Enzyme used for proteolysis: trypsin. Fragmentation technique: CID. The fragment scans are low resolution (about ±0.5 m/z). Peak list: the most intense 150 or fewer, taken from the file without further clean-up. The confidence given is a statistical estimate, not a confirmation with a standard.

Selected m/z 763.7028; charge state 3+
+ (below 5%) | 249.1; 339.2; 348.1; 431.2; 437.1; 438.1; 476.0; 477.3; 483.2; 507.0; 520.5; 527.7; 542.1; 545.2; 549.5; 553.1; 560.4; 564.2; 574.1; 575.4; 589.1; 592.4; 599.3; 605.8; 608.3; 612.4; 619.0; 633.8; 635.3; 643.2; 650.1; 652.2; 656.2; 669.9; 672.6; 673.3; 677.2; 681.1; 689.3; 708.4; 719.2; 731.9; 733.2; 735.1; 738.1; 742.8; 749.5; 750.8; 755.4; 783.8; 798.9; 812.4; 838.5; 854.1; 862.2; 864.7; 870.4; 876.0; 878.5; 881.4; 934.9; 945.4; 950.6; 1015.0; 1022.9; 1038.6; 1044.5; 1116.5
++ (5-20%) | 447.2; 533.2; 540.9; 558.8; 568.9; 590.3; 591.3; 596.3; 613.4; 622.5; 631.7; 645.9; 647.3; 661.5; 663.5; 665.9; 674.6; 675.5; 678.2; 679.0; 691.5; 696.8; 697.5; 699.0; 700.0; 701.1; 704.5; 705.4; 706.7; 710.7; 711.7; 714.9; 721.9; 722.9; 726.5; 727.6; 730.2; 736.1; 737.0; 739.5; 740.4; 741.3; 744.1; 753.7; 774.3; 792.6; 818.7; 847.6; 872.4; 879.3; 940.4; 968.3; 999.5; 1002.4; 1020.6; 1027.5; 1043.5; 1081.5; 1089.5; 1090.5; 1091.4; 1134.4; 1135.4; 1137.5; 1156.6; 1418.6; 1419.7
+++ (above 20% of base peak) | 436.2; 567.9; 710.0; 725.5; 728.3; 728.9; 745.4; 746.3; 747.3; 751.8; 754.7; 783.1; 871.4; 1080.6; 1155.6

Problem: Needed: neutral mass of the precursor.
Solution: 2288.087 Da, where the mass equals 3 times (m/z − 1.00728).

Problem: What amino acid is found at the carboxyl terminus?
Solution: Arginine, written R.

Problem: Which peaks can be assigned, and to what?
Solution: 436.2 (y(4)), 533.2 (y(5) +P), 590.3 (y(6) +G), 705.4 (y(7) +D), 879.3 (y(9) +SS), 1134.4 (y(12) +PSA), 567.9 (y(12)^2), 783.1 (y(16)^2), 483.2 (b(4)), 596.3 (b(5) +L), 725.5 (b(6) +E), 812.4 (b(7) +S), 940.4 (b(8) +Q), 1027.5 (b(9) +S), 1155.6 (b(10) +Q), 558.8 (y(12)-H2O^2), 708.4 (b(6)-NH3), 696.8 (b(13)-H2O^2), 437.1 (y(4) M+1), 591.3 (y(6) M+1), 726.5 (b(6) M+1), 1135.4 (y(12) M+1), 1156.6 (b(10) M+1)

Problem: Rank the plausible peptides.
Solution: {"LLQQLESQSQPSASSDGPSSSR": "99%"}